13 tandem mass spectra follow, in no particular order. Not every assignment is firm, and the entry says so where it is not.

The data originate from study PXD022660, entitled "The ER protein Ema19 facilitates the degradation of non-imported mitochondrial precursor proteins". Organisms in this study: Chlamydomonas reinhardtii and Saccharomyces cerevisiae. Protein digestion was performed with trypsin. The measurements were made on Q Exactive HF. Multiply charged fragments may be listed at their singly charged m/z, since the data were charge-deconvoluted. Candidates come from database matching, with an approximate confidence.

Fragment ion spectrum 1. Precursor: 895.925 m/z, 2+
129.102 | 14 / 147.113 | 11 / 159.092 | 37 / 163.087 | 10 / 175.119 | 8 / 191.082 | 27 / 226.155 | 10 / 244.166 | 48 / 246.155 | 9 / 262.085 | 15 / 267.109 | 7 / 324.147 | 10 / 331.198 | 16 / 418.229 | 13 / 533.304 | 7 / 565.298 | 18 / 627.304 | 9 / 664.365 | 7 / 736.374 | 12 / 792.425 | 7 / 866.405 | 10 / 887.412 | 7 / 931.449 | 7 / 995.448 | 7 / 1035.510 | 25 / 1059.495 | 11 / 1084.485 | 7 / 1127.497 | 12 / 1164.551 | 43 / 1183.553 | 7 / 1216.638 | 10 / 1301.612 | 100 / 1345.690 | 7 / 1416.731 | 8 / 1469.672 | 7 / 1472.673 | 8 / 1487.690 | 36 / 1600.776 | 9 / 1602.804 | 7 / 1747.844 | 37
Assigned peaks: y(1) +K = 147.113 | y(2) +P = 244.166 | y(3) +S = 331.198 | y(4) +S = 418.229 | y(5) +F = 565.298 | y(6) +V = 664.365 | y(7) +Q = 792.425 | y(9) +NE = 1035.510 | y(10) +E = 1164.551 | y(11) +H = 1301.612 | y(12) +W = 1487.690 | y(13) +L = 1600.776 | b(1) +[Carbamyl]-F = 191.082 | b(4) +LWH = 627.304 | b(8) = 1127.497 | y(1)-H2O = 129.102 | y(2)-H2O = 226.155 | y(12)-H2O = 1469.672 | a(1) = 163.087 | precursor-NH3++ = 887.412 | internal HE = 267.109 | internal WH = 324.147 | W immonium = 159.092
Peptide: [Carbamyl]-FLWHENEQVFSSPK (very likely)

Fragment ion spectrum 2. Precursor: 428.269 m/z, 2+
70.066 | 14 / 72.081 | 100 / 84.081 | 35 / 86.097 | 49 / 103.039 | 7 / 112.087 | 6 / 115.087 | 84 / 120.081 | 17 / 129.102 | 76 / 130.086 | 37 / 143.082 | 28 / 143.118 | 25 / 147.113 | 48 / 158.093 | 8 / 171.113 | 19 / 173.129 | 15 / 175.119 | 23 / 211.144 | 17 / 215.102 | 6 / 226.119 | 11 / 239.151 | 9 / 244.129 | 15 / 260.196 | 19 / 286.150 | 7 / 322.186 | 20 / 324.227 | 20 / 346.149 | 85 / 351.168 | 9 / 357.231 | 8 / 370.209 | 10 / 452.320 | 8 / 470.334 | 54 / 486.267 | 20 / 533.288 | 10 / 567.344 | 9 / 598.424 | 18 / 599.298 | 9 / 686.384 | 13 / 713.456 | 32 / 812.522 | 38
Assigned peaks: y(1) +K = 147.113 | y(2) +L = 260.196 | y(4) +PL = 470.334 | y(5) +K = 598.424 | y(6) +D = 713.456 | y(6)++ = 357.231 | b(1) +[Carbamyl]-V = 143.082 | y(1)-H2O = 129.102 | y(1)-NH3 = 130.086 | y(4)-H2O = 452.320 | a(1) = 115.087 | internal PL = 211.144 | internal DK = 244.129 | internal PLL = 324.227 | P immonium = 70.066 | V immonium = 72.081 | K-NH3 immonium = 84.081 | L/I immonium = 86.097
Peptide: [Carbamyl]-VDKPLLK (very likely)

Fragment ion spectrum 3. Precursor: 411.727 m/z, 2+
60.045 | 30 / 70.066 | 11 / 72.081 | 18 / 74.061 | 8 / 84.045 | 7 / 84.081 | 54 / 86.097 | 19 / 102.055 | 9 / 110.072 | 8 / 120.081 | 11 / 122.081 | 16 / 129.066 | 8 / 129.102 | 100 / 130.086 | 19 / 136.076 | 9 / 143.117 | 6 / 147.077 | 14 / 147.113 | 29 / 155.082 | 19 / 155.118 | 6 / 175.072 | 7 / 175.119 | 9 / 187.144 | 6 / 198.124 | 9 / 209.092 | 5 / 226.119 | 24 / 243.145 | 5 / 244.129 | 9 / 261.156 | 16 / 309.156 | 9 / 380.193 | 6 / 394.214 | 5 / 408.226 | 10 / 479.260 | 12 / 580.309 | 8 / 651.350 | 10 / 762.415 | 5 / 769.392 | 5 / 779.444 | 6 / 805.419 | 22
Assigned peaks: y(1) +K = 147.113 | y(2) +N = 261.156 | y(3) +F = 408.226 | y(4) +A = 479.260 | y(5) +T = 580.309 | y(6) +A = 651.350 | b(2) +[Carbamyl]-KA = 243.145 | y(1)-H2O = 129.102 | y(1)-NH3 = 130.086 | y(2)-NH3 = 244.129 | b(2)-NH3 = 226.119 | T immonium = 74.061 | K-NH3 immonium = 84.081 | F immonium = 120.081
Peptide: [Carbamyl]-KATAFNK (very likely)

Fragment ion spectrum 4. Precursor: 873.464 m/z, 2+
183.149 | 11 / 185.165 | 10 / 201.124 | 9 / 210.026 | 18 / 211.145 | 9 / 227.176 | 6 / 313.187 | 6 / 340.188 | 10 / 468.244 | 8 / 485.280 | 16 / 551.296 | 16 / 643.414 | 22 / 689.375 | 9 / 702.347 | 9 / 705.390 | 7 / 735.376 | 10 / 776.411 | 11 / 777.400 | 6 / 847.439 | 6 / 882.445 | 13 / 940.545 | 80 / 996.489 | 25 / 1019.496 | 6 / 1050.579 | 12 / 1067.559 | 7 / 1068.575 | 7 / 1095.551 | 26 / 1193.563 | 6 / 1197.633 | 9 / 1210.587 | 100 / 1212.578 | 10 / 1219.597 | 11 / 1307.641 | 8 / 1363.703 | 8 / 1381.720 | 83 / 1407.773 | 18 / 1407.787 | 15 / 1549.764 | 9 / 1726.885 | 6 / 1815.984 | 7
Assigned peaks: y(11) = 1219.597 | b(2) +LI = 227.176 | b(14)-NH3++ = 777.400
Peptide: LILWTEGDSDNVVKR picked at isotope +1 (toss-up); or GGPLPGAAGGGTEAQPRPR (long shot)
Another sequence also explains some of the peaks.

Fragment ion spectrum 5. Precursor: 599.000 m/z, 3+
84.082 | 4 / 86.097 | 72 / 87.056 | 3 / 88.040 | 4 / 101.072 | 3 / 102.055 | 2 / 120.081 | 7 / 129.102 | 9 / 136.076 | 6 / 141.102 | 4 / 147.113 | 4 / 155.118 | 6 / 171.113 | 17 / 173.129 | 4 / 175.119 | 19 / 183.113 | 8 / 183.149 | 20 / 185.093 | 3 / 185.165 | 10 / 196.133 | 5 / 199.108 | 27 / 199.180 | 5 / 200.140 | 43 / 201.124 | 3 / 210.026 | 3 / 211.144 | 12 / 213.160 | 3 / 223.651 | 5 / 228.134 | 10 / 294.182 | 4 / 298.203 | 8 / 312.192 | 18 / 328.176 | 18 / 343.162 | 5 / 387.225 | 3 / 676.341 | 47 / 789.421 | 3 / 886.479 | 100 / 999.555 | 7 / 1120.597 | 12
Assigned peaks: no ion series assigned
Peptide: not identified

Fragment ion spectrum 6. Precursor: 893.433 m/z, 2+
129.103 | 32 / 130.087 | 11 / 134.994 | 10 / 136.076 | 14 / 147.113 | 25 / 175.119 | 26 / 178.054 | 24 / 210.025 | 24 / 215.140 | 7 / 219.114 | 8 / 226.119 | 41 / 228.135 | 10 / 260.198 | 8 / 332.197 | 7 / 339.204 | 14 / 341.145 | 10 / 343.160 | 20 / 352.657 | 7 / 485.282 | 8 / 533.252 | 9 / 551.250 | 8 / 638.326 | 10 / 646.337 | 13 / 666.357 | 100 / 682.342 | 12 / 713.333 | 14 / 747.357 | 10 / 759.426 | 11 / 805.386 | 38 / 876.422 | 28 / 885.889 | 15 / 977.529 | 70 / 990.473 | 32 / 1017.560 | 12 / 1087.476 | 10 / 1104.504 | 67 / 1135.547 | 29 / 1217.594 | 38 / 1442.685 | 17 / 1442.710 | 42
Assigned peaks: y(1) +K = 147.113 | y(2) +I = 260.198 | y(7) = 805.386 | y(8) +A = 876.422 | y(9) +N = 990.473 | y(10) +N = 1104.504 | y(11) +L = 1217.594 | y(13) +PQ = 1442.710 | b(2) +IN = 228.135 | b(3) +D = 343.160 | y(1)-H2O = 129.103 | y(1)-NH3 = 130.087 | y(10)-NH3 = 1087.476 | y(13)-NH3++ = 713.333 | b(5)-NH3 = 551.250 | internal PQL = 339.204 | internal DPQ = 341.145 | internal PQLNNA = 638.326
Peptide: INDPQLNNAGNENMIK picked at isotope +1 (near certain)

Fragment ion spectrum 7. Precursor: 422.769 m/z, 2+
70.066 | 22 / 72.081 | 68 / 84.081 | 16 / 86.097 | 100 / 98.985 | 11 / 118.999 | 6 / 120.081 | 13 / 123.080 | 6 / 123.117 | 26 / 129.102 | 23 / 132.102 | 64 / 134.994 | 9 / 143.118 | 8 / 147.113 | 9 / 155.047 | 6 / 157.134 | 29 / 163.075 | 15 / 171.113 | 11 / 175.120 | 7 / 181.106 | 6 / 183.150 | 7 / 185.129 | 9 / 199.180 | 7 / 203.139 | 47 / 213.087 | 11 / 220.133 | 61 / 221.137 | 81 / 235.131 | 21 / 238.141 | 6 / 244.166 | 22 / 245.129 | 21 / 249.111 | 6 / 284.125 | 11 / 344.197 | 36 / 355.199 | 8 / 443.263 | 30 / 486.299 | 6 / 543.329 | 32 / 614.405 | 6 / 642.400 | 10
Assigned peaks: y(1) +L = 132.102 | y(2) +A = 203.139 | b(5) = 543.329 | b(6) +V = 642.400 | y(2)-H2O = 185.129 | a(6) = 614.405 | internal PFV = 344.197 | internal PFVV = 443.263 | P immonium = 70.066 | V immonium = 72.081 | K-NH3 immonium = 84.081 | L/I immonium = 86.097 | F immonium = 120.081
Peptide: KAPFVVAL (toss-up)

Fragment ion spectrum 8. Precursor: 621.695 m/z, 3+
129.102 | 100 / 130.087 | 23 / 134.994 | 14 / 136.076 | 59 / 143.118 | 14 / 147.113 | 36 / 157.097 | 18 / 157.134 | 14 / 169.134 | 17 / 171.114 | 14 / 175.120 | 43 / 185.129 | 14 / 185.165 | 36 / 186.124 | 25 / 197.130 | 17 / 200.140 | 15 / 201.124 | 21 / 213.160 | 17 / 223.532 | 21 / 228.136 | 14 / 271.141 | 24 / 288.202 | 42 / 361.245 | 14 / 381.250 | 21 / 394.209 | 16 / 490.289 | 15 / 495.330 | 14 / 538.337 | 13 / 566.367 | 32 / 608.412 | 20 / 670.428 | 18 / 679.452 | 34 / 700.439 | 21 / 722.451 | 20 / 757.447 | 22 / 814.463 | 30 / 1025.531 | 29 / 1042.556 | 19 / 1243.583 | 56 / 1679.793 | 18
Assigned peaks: no ion series assigned
Peptide: none found

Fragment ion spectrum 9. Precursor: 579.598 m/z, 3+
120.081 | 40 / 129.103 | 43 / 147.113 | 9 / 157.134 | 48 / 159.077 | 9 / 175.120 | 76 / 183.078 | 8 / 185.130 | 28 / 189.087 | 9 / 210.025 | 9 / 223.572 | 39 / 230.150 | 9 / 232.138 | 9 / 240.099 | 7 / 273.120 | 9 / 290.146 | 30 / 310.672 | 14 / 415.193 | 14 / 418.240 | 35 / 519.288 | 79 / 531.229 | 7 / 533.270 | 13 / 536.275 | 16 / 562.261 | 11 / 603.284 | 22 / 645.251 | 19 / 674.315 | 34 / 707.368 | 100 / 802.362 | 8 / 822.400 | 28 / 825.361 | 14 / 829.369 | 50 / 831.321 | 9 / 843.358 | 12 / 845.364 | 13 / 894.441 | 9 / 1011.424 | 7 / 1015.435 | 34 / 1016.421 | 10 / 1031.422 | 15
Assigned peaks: y(1) +R = 175.120 | y(8) = 1015.435 | y(13)++ = 825.361 | b(5) = 536.275 | F immonium = 120.081
Peptide: SSTFLWELFPNAMR and a calcium ion in place of two protons (+37.947 Da), position not fixed by the fragments (long shot)

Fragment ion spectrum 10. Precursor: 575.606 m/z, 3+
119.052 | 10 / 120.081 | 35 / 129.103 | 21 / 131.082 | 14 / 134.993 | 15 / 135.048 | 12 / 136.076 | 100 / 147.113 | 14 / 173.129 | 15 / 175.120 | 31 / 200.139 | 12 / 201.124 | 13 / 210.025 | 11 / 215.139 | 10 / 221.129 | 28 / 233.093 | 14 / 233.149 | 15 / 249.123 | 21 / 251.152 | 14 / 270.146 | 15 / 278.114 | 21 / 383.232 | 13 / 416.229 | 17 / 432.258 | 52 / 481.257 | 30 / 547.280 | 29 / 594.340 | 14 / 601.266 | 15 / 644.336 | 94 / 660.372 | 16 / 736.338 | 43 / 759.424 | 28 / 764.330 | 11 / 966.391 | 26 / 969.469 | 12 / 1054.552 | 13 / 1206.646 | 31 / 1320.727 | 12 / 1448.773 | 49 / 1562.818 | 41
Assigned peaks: y(3) +HIF = 416.229 | y(6) +PFV = 759.424 | b(6) = 601.266 | b(7) +Y = 764.330 | b(9) +SD = 966.391 | a(2) = 131.082 | a(7) = 736.338 | internal PFVH = 481.257 | internal PFVHI = 594.340 | F immonium = 120.081 | Y immonium = 136.076
Peptide: SADRNGYSDPFVHIF (very likely)

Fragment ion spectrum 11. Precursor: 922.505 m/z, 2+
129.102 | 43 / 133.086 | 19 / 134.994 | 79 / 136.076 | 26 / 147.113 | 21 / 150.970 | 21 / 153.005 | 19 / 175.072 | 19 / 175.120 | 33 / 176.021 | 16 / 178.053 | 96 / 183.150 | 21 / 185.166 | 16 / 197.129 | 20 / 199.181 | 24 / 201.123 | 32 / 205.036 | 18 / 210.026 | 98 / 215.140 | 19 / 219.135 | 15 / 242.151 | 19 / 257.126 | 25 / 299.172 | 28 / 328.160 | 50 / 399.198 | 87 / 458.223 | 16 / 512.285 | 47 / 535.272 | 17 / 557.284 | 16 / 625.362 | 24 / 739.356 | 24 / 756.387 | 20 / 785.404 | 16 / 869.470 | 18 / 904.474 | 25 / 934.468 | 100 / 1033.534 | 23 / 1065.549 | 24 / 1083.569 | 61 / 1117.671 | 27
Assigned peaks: y(2) +SL = 219.135 | y(6) = 535.272 | b(3) +QAV = 299.172 | b(7) = 756.387 | b(8) +L = 869.470 | b(10) +VD = 1083.569 | y(2)-H2O = 201.123 | b(7)-NH3 = 739.356 | b(10)-H2O = 1065.549
Peptide: QAVITNELVDIITGASSL (very likely)

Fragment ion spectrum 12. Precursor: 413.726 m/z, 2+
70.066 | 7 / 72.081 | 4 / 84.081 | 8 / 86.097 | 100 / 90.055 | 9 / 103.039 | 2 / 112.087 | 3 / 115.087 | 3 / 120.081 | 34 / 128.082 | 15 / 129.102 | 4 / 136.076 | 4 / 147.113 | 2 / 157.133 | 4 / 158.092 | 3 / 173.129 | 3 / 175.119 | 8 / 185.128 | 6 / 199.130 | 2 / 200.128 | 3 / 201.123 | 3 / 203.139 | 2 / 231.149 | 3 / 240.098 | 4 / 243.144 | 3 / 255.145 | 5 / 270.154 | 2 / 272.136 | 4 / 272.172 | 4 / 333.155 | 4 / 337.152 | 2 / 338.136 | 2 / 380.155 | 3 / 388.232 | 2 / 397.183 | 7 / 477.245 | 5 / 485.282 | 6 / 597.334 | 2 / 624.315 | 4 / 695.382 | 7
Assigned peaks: no ion series assigned
Peptide: none found

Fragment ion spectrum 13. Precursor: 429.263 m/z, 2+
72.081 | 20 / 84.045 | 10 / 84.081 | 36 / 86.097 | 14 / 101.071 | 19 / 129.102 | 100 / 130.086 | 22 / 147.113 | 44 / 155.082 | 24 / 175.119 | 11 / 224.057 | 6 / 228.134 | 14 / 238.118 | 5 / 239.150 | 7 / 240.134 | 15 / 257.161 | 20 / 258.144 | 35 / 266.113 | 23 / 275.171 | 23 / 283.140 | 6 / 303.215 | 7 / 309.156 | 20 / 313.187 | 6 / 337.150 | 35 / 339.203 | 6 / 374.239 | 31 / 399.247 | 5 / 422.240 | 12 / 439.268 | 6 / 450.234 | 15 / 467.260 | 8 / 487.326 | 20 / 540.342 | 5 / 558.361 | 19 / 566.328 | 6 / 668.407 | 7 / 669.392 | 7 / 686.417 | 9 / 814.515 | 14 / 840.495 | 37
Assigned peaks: y(1) +K = 147.113 | y(2) +Q = 275.171 | y(3) +V = 374.239 | y(4) +I = 487.326 | y(5) +A = 558.361 | y(6) +Q = 686.417 | y(1)-H2O = 129.102 | y(1)-NH3 = 130.086 | y(2)-H2O = 257.161 | y(2)-NH3 = 258.144 | y(6)-NH3 = 669.392 | b(2)-NH3 = 283.140 | b(4)-NH3 = 467.260 | b(5)-NH3 = 566.328 | internal QAI = 313.187 | V immonium = 72.081 | Q-NH3 immonium = 84.045 | K-NH3 immonium = 84.081 | L/I immonium = 86.097 | Q immonium = 101.071
Peptide: [Carbamyl]-KQAIVQK (very likely)